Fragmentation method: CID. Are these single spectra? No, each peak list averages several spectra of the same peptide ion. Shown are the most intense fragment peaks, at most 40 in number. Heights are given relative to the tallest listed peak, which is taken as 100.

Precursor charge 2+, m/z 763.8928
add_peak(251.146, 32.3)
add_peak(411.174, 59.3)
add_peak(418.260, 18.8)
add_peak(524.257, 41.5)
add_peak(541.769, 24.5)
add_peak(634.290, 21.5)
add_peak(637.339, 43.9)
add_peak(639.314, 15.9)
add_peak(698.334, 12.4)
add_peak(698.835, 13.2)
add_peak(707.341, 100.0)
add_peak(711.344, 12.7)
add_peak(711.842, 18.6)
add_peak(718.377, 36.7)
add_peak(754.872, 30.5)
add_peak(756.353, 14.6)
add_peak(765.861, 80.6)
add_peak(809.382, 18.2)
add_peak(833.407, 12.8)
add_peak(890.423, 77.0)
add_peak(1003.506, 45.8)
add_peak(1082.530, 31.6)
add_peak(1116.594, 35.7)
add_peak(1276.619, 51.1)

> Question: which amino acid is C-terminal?
Lysine, written K.

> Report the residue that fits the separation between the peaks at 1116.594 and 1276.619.
The gap comes to 160.025. The residue that fits is cysteine (C) with carbamidomethylation, residue mass 160.031.

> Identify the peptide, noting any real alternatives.
  IHC[Carbamidomethyl]LLGDYHTGLK (prob. 99%)

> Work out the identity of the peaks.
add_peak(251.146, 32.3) b2
add_peak(411.174, 59.3) b3
add_peak(418.260, 18.8) y4
add_peak(524.257, 41.5) b4
add_peak(541.769, 24.5) ?
add_peak(634.290, 21.5) b11++
add_peak(637.339, 43.9) b5
add_peak(639.314, 15.9) ?
add_peak(698.334, 12.4) y12-H2O++
add_peak(698.835, 13.2) y12-H2O++ iso1
add_peak(707.341, 100.0) y12++
add_peak(711.344, 12.7) ?
add_peak(711.842, 18.6) ?
add_peak(718.377, 36.7) y6
add_peak(754.872, 30.5) parent-H2O++
add_peak(756.353, 14.6) ?
add_peak(765.861, 80.6) ?
add_peak(809.382, 18.2) b7
add_peak(833.407, 12.8) y7
add_peak(890.423, 77.0) y8
add_peak(1003.506, 45.8) y9
add_peak(1082.530, 31.6) ?
add_peak(1116.594, 35.7) y10
add_peak(1276.619, 51.1) y11

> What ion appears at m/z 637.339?
Peak at m/z 637.339, assigned b5: the first 5 residues (IHCLL), charge 1+.

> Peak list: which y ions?
y4, y6, y7, y8, y9, y10, y11 and y12.